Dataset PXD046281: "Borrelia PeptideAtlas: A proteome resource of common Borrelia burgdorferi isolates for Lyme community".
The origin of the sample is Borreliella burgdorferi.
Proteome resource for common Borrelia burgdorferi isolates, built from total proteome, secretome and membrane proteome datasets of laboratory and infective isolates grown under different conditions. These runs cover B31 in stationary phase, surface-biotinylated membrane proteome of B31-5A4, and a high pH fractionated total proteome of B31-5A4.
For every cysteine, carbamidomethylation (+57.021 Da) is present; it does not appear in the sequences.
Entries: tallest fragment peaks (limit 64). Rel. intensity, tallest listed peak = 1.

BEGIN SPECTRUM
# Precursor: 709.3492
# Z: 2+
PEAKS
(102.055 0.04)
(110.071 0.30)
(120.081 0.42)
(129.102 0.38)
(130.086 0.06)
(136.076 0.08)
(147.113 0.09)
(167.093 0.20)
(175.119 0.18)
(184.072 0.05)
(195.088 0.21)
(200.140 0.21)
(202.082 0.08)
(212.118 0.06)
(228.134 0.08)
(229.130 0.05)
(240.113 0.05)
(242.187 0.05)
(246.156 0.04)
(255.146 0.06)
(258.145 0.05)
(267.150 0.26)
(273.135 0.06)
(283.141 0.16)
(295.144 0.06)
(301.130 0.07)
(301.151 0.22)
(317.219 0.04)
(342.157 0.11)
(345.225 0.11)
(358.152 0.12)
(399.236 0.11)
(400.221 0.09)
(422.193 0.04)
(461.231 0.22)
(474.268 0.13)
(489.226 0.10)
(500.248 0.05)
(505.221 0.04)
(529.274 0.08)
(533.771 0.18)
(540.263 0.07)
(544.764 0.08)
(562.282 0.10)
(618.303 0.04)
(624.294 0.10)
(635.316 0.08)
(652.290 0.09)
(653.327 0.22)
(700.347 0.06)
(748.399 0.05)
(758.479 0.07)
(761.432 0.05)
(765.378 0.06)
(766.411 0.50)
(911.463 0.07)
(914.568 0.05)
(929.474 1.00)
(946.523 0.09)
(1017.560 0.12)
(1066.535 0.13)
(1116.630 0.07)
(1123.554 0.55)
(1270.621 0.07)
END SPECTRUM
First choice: no peptide assigned